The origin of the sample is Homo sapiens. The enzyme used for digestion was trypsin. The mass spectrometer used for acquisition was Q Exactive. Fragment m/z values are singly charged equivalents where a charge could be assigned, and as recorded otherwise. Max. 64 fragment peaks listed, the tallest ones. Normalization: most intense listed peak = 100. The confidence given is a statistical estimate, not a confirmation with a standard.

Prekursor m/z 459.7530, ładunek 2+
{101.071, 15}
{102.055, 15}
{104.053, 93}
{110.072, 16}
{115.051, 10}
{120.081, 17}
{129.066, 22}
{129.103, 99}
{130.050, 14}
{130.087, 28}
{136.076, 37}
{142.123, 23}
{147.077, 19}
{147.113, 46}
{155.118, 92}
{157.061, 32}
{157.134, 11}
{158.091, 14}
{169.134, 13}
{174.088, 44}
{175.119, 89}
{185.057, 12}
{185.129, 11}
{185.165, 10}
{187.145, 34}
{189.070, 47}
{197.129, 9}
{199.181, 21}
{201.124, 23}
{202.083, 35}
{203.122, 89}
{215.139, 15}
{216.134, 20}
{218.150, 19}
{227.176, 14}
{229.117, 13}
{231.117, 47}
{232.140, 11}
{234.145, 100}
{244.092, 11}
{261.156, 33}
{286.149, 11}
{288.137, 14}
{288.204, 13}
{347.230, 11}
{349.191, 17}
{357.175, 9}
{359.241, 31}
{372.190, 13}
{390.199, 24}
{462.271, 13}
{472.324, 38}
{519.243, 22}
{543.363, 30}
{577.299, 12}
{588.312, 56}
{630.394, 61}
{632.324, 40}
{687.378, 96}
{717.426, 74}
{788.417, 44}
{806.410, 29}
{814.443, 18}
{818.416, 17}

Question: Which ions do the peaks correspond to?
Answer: [(158.091, "y1-NH3"), (174.088, "a2"), (175.119, "y1"), (185.057, "b2-NH3"), (202.083, "b2"), (288.204, "y2"), (359.241, "y3"), (472.324, "y4"), (543.363, "y5"), (630.394, "y6"), (717.426, "y7")]

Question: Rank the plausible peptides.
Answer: NSSSALALR, 99%

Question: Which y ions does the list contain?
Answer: y1, y2, y3, y4, y5, y6 and y7.

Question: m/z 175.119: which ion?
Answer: That's y1 at m/z 175.119, in other words the last residue (R), charge 1+.

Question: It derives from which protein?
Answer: Guanine nucleotide-binding protein-like 3 (GNL3, Q9BVP2), residues 315 to 323.

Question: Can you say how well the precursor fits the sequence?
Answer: The error is -1.7 ppm relative to the theoretical m/z of 459.7538.